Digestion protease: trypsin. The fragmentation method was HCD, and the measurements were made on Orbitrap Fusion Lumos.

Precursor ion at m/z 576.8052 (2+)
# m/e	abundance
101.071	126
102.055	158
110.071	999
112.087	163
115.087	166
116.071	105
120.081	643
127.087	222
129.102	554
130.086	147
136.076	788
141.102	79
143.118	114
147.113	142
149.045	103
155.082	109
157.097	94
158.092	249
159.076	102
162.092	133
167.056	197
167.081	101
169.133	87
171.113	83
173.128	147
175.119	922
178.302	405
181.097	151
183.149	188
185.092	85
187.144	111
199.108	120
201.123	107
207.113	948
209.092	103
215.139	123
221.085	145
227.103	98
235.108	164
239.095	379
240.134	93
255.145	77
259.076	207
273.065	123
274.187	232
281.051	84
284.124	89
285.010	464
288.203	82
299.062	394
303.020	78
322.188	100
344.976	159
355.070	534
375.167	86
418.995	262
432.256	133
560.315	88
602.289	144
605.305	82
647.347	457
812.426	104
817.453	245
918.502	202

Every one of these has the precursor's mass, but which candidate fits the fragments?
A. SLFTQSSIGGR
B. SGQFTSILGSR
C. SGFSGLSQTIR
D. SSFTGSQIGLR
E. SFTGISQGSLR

The answer is E. The counts of b and y ions that match are 2 for A, 2 for B, 2 for C, 2 for D and 8 for E.

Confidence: almost certain, 99%
Fragment assignments: 175.119 -> y(1), 288.203 -> y(2), 432.256 -> y(4), 560.315 -> y(5), 647.347 -> y(6), 817.453 -> y(8), 918.502 -> y(9), 235.108 -> b(2), 158.092 -> y(1)-17, 375.167 -> b(4)-18, 207.113 -> a(2), 101.071 -> imm(Q), 112.087 -> imm(R-17), 120.081 -> imm(F)